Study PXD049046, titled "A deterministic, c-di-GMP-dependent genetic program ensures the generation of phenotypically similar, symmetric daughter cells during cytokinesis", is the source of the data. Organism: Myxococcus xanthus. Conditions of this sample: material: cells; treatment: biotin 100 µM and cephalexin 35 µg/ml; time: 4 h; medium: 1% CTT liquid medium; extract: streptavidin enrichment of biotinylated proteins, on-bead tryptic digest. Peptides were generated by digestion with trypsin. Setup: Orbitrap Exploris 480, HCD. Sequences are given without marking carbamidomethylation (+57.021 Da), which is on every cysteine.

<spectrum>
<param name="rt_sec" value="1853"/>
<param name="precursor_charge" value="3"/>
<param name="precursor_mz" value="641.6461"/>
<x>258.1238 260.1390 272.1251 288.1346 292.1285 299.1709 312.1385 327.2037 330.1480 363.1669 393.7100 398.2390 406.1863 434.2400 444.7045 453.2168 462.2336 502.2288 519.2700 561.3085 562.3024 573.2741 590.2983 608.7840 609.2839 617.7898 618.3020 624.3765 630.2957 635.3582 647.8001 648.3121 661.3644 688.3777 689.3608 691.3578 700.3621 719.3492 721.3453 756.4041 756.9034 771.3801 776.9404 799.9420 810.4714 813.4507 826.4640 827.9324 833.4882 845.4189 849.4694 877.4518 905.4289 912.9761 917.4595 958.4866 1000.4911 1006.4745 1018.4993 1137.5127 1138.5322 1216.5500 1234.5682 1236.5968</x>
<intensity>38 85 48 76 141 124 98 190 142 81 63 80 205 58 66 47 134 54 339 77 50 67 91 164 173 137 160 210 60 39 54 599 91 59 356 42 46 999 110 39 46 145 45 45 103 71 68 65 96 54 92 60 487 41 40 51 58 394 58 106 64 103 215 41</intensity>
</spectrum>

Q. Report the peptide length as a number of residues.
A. Residue count: 17.

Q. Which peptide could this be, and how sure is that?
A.
#1 VQVAYGAPMTWAELCAR	0.99

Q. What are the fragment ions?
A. {"258.1238": "int WA", "260.1390": "y4++", "288.1346": "int TW", "292.1285": "int AYG", "299.1709": "int QVA", "312.1385": "int PMT-H2O", "327.2037": "b3", "330.1480": "int PMT", "363.1669": "int AYGA", "398.2390": "b4", "406.1863": "y3", "444.7045": "y7-NH3++", "453.2168": "y7++", "462.2336": "int QVAY", "519.2700": "y4", "608.7840": "y10-H2O++", "609.2839": "y10-H2O++ isotope", "617.7898": "y10++", "630.2957": "y5-H2O", "648.3121": "y5", "661.3644": "a7", "689.3608": "b7", "719.3492": "y6", "905.4289": "y7", "917.4595": "b9", "1000.4911": "b10-H2O", "1006.4745": "y8", "1018.4993": "b10", "1137.5127": "y9", "1216.5500": "y10-H2O", "1234.5682": "y10"}